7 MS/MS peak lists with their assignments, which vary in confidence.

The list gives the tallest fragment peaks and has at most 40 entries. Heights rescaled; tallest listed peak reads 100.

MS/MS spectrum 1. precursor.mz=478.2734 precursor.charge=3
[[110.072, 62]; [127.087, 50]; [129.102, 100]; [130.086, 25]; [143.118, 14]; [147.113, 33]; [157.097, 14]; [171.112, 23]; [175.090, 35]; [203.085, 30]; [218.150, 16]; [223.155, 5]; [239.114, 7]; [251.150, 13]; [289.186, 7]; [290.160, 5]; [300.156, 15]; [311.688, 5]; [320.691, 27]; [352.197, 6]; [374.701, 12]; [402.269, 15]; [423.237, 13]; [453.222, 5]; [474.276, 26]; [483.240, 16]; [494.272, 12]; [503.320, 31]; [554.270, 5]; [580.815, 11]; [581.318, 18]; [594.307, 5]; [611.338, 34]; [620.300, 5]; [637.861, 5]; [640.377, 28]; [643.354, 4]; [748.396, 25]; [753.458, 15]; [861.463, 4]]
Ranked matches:
1. GVIGLEIHHGNRK at M+3, high
Share of listed intensity explained: 56%; Bonds covered: 6 of 12; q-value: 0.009; Taxon: Neurospora crassa
Assignments: imm. H 110.072; a_2 129.102; y_1-NH3 130.086; int IG-CO 143.118; y_1 147.113; b_2 157.097; int IG 171.112; int IH-CO 223.155; int IH 251.150; int GLE 300.156; y_6++ 374.701; y_4 474.276; y_10++ 580.815; y_10++ isotope 581.318; y_5-NH3 594.307; y_5 611.338; y_6 748.396

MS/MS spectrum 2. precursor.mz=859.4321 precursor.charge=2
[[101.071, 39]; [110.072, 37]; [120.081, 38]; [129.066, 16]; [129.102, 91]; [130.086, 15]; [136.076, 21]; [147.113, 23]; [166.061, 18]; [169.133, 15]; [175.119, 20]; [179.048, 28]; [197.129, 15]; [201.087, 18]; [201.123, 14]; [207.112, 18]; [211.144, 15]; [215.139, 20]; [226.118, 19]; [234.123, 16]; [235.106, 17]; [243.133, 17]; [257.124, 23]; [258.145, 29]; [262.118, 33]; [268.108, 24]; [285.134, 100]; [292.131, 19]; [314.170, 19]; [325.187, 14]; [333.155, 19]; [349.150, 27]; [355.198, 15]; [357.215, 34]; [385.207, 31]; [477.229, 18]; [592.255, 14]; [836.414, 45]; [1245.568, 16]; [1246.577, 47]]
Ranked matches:
1. FHTEALAELLDSDQK at M+1, medium
Assignments: imm. Q 101.071; imm. H 110.072; imm. F 120.081; y_1-H2O 129.102; y_1-NH3 130.086; y_1 147.113; y_2-NH3 258.145; b_2 285.134; int EAL 314.170; int EALA 385.207; y_4 477.229; y_5 592.255

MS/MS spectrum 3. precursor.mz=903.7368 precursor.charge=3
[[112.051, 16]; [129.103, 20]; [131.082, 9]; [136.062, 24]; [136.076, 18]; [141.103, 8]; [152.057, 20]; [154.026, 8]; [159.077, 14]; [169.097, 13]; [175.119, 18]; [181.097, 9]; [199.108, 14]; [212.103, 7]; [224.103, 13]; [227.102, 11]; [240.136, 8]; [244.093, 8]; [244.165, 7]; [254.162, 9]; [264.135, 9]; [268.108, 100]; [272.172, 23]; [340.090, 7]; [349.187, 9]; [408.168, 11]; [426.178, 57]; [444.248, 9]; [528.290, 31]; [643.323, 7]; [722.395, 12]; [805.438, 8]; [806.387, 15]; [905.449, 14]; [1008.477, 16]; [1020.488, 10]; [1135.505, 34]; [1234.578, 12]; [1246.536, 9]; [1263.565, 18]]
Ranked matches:
1. NESTASAPTPAPT[+79.9663]PAPEPENTSFTGR at M+2, very low
2. NESTASAPT[+79.9663]PAPTPAPEPENTSFTGR at M+2, very low
3. NESTAS[+79.9663]APTPAPTPAPEPENTSFTGR at M+2, very low
4. NES[+79.9663]TASAPTPAPTPAPEPENTSFTGR at M+2, very low
The peaks do not settle the modification site.
Assignments, taking the likeliest candidate: y_1 175.119; b_2 244.093; y_9 1008.477; y_11 1234.578

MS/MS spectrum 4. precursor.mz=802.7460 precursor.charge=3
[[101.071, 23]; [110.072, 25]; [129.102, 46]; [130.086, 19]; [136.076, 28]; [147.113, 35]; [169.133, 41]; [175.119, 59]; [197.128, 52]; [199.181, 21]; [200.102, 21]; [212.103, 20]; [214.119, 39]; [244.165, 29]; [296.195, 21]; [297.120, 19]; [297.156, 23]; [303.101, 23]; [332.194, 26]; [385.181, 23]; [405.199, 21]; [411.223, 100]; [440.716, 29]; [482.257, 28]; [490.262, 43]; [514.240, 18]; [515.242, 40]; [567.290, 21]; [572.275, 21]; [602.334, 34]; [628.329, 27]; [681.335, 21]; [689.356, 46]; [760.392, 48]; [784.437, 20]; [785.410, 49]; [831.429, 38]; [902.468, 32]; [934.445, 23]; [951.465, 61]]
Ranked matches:
1. QANAPAQQAAPVVDAAAAAAQSANAK at M+1, fairly high
Share of listed intensity explained: 58%; Bonds covered: 11 of 25; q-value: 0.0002; Taxon: Neurospora crassa
Assignments: a_1 101.071; y_1-H2O 129.102; y_1-NH3 130.086; y_1 147.113; b_2 200.102; int AAA 214.119; int PVV 296.195; b_3-NH3 297.120; int PAQ 297.156; y_3 332.194; b_4 385.181; int PVVD 411.223; int PVVDA 482.257; y_5 490.262; int PAQQAA 567.290; b_7 681.335; y_7 689.356; y_8 760.392; y_9 831.429; y_10 902.468; b_10-NH3 934.445; b_10 951.465

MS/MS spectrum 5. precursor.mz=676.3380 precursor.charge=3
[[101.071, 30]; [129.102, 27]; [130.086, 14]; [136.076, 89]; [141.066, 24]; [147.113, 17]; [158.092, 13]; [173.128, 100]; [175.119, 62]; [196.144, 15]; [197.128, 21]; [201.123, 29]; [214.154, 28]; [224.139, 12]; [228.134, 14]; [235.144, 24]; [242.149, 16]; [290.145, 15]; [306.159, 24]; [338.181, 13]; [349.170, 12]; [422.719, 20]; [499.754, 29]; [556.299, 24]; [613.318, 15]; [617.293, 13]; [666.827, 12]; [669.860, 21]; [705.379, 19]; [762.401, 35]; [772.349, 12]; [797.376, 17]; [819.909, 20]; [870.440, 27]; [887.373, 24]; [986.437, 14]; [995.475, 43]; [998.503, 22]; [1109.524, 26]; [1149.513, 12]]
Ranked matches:
1. GTQTDNALNPQRLPTEDR at M+1, high
Share of listed intensity explained: 32%; Bonds covered: 10 of 17; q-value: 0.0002; Taxon: Neurospora crassa
Assignments: imm. Q 101.071; b_2-H2O 141.066; y_1-NH3 158.092; y_1 175.119; y_2 290.145; y_9++ 556.299; y_10++ 613.318; y_5 617.293; y_11++ 669.860; y_12++ 705.379; y_13++ 762.401; y_14++ 819.909; y_15++ 870.440

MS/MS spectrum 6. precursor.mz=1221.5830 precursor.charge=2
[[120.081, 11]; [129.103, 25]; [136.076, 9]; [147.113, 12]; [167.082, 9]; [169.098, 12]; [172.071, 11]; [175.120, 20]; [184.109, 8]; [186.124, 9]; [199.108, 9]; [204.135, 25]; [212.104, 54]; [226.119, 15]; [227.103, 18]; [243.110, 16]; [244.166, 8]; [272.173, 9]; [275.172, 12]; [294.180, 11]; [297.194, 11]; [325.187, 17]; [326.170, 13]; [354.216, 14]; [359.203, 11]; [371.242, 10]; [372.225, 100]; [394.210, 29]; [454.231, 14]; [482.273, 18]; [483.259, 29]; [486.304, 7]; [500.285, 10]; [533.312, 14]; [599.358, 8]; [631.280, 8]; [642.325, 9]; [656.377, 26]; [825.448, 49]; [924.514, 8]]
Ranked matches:
1. NGAPNIS[+79.9663]PTLVEEDVPEVQPAGK at M+1, medium
2. NGAPNISPT[+79.9663]LVEEDVPEVQPAGK at M+1, very low
The peaks do not settle the modification site.
Taxon: Neurospora crassa
Assignments, taking the likeliest candidate: y_1-H2O 129.103; y_1 147.113; b_2 172.071; y_2-H2O 186.124; y_2 204.135; int GAP 226.119; b_3 243.110; y_3 275.172; int PNI 325.187; int VPE 326.170; y_4-H2O 354.216; y_4 372.225; int PEVQ 454.231; y_5-NH3 483.259; y_5 500.285; y_6 599.358; y_8 825.448; y_9 924.514

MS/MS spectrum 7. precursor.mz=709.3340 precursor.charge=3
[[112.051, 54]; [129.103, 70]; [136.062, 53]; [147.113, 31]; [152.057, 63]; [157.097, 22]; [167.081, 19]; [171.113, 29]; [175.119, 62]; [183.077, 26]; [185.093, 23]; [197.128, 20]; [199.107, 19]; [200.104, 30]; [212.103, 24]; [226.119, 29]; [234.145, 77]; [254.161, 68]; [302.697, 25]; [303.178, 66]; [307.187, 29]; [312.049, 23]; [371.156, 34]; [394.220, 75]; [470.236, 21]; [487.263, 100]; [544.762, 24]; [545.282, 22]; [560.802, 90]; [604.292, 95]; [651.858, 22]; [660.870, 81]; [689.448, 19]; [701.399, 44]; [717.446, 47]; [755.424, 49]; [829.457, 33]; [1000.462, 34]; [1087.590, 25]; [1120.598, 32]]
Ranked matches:
1. S[+79.9663]QSANRPYNPTQTIPTNR at M+1, fairly high
Share of listed intensity explained: 17%; Bonds covered: 4 of 17; Taxon: Neurospora crassa
Assignments: y_1 175.119; y_4-NH3 470.236; y_4 487.263; y_6 701.399; y_7 829.457; b_9-H3PO4 1000.462

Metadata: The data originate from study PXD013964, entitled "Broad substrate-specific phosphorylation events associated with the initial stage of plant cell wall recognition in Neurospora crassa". Organism(s): Neurospora crassa. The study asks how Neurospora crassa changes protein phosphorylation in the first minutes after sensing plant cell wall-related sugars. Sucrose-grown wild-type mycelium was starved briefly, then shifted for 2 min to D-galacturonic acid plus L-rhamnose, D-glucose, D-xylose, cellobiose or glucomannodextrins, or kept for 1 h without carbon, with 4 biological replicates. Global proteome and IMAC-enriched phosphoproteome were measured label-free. The proteins underwent trypsin digestion. Tandem mass spectra were obtained on Q Exactive.